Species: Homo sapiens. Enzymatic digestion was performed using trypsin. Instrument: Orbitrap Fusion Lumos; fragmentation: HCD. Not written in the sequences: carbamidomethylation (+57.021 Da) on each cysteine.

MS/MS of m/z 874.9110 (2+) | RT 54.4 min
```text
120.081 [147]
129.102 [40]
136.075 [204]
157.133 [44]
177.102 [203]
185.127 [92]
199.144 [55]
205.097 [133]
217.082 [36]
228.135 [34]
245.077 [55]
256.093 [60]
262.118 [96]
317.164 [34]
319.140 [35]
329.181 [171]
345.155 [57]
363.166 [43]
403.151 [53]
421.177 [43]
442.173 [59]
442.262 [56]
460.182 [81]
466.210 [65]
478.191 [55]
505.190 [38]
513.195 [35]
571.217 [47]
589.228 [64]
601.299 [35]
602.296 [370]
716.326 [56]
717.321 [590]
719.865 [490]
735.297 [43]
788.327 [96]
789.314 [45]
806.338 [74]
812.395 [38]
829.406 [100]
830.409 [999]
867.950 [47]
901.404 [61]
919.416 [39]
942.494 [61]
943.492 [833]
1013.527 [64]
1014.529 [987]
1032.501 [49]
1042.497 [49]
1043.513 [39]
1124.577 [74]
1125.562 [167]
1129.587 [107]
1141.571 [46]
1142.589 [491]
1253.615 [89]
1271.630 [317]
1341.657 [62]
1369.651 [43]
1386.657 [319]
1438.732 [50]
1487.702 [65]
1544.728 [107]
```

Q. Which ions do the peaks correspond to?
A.
185.127	y1
329.181	y3
442.262	y4
602.296	y5
717.321	y6
830.409	y7
943.492	y8
1014.529	y9
1142.589	y10
1271.630	y11
1386.657	y12
1487.702	y13
1544.728	y14
205.097	b2
262.118	b3
363.166	b4
478.191	b5
735.297	b7
806.338	b8
919.416	b9
1032.501	b10
812.395	y7-H2O
1124.577	y10-H2O
1125.562	y10-NH3
1253.615	y11-H2O
345.155	b4-H2O
460.182	b5-H2O
589.228	b6-H2O
788.327	b8-H2O
901.404	b9-H2O
177.102	a2
217.082	internal-TD
245.077	internal-DE
120.081	imm(F)

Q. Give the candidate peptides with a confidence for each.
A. GFGTDEQAIIDCLGSR[Label:13C(6)15N(4)], probability 99%